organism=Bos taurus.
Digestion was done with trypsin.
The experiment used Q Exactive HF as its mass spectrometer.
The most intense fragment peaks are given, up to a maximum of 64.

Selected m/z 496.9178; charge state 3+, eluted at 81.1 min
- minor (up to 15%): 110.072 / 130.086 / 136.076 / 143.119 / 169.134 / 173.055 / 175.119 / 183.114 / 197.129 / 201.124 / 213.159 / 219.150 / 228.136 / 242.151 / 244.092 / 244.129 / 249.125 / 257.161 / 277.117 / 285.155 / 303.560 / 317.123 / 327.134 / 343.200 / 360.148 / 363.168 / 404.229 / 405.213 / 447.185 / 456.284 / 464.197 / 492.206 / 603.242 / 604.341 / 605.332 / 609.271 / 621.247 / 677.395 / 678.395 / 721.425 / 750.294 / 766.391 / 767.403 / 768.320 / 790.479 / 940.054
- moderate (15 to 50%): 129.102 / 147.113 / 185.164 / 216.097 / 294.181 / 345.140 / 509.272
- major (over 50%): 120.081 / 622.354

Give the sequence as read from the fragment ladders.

Precursor (3+) at m/z 496.9178: neutral mass 1487.732 Da.

y series, C-terminal residue first, counted from water plus a proton (19.018):
y1 147.113: +128.095 = K
y2 294.181: +147.068 = F
y4 509.272: +215.091 = tentatively N + T, or Q + S, order unknown
y5 622.354: +113.082 = L/I
y6 721.425: +99.071 = V
Delta mass, final y ion to intact peptide (MH+): 767.31 = a gap (residues unknown)

The b ladder begins at 1.007 (a proton) and is read from the N-terminus:
b2 216.097: +215.090 = tentatively N + T, or Q + S, order unknown
b3 345.140: +129.043 = E
b4 492.206: +147.066 = F
b5 621.247: +129.041 = E
b6 768.320: +147.073 = F

These steps get as far as [215.090 Da]EFEFVL[215.091 Da]FK, leaving the gaps open. Read L as L or I.

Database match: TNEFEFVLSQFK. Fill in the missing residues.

215.090: TN, 215.091 by calculation
215.091: SQ, 215.091 by calculation
The whole peptide comes to 1487.730 Da, against 1487.732 measured.

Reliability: firm, 99%
Peak labels: y1 (147.113) | y2 (294.181) | y4 (509.272) | y5 (622.354) | y6 (721.425) | b2 (216.097) | b3 (345.140) | b4 (492.206) | b5 (621.247) | b6 (768.320) | y1-H2O (129.102) | y1-NH3 (130.086) | y3-H2O (404.229) | y3-NH3 (405.213) | y5-H2O (604.341) | y5-NH3 (605.332) | b5-H2O (603.242) | internal-LS-H2O (183.114) | internal-VL-CO (185.164) | internal-LS (201.124) | internal-VL (213.159) | internal-NE (244.092) | internal-EF-CO (249.125) | internal-EF (277.117) | internal-SQF (363.168) | Imm-F (120.081)